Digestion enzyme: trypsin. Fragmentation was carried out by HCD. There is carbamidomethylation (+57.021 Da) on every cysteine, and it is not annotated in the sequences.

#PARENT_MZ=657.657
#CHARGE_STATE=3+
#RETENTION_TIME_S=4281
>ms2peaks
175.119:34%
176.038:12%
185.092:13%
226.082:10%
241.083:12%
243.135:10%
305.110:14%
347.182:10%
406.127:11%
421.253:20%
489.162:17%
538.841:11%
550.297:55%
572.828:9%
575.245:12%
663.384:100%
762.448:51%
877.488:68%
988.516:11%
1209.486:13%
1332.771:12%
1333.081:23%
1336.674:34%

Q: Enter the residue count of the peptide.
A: The peptide is 16 residues long.

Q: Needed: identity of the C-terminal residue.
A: Residue: arginine (R).

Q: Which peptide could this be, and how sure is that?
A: (+27.99)-M(+15.99)ETTKPSFQDVLEFVR (confidence 85%); or something unlisted (confidence 15%)

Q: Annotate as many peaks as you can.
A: 175.119: y1; 421.253: y3; 550.297: y4; 663.384: y5; 762.448: y6; 877.488: y7; 1336.674: y11; 176.038: b1; 406.127: b3; 1209.486: b10; 988.516: y8-17; 241.083: b2-64; 489.162: b4-18; 185.092: internal PS; 243.135: internal LE; 575.245: internal PSFQD

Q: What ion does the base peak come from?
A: m/z 663.384 represents y5, namely the last 5 residues (LEFVR), charge 1+.

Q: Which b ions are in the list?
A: b1, b3 and b10.

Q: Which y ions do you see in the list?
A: y1, y3, y4, y5, y6, y7 and y11.

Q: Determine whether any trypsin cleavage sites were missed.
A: None present.